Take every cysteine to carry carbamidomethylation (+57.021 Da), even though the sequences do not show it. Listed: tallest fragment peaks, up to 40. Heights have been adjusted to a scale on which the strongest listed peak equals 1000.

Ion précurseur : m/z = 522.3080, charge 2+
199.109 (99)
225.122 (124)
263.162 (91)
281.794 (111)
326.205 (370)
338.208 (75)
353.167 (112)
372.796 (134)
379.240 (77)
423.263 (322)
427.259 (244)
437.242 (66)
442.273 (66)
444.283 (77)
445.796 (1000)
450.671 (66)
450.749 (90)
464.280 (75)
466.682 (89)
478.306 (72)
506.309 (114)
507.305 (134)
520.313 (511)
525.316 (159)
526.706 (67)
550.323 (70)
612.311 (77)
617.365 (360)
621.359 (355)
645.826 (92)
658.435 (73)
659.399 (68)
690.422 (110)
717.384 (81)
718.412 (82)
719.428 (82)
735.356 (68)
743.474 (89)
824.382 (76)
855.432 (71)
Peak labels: y3 +PPL = 326.205; y4 +P = 423.263; y5 +P = 520.313; y6 +P = 617.365; b4 = 427.259; b6 +PP = 621.359; b7 +P = 718.412; b2-H2O = 225.122; b3-H2O = 338.208; a7 = 690.422
Best hit: EILAPPPPPL
Confidence: highly likely, 90%
Calculated mass: 1042.6063 Da; Precursor mass error: -4.6 ppm; Intensity explained: 42%; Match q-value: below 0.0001; From protein: DNA translocase FtsK (ftsK, A0A0H3CE63); Taxon: Caulobacter vibrioides; Observed mass: 1042.601 Da; Order taken from the database: E1-A4, P8-L10

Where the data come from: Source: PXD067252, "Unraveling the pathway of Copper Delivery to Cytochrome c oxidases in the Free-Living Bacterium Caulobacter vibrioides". The biological source of the sample is Caulobacter vibrioides NA1000. Conditions of this sample: strain: NA1000; material: whole cells. Digestion was done with trypsin. Instrument: timsTOF Pro.